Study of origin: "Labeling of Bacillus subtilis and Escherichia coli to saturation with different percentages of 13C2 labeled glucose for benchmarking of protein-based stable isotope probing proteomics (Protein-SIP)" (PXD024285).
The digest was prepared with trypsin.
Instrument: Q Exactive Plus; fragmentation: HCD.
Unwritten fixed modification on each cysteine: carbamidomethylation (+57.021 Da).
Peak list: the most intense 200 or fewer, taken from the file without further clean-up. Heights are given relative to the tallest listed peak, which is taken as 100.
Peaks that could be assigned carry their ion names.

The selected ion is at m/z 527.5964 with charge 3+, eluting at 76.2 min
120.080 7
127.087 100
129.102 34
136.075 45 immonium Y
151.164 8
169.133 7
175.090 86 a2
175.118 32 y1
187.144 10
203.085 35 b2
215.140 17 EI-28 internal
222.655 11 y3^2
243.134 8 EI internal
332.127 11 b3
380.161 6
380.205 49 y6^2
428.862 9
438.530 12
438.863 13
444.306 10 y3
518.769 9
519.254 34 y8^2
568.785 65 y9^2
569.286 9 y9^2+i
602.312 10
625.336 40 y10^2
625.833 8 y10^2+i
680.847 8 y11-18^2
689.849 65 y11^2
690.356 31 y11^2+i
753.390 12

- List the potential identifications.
  AMEIVYDEADLRR, almost certain